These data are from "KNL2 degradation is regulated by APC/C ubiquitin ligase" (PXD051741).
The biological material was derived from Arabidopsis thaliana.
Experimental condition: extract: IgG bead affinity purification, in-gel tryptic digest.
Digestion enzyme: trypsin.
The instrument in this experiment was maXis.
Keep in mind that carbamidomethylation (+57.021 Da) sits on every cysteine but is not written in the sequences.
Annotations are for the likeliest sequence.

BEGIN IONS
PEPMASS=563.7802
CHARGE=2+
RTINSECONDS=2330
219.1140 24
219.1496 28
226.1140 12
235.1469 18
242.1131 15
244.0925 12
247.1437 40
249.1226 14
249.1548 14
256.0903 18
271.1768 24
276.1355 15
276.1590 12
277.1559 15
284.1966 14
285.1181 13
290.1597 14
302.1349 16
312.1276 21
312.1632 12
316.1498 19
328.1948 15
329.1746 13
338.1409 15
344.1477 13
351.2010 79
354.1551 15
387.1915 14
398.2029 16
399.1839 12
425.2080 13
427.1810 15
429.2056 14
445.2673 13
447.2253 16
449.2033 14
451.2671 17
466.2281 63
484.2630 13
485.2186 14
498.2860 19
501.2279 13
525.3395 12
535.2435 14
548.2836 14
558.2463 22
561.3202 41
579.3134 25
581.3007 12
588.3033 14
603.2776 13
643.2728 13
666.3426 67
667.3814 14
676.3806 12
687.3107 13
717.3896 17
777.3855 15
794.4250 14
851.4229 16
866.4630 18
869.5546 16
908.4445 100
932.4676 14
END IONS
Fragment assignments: [(219.11, "b2"), (276.14, "b3"), (290.16, "y5++"), (316.15, "internal SLD"), (351.20, "y3"), (449.20, "y4-NH3"), (466.23, "y4"), (579.31, "y5"), (666.34, "y6"), (851.42, "y8"), (908.44, "y9")]
Candidate peptides: {"AFGGQSLDFGK": "near certain, 99%"}
Modifications: none
Formula: C51H75N13O16
Mass error: +0.3 ppm
Cleavages seen: 6 of 10
Taxon: Arabidopsis thaliana
Observed mass: 1125.546 Da
Order not fixed by the main ion series: A1-F2, G4-Q5, F9-K11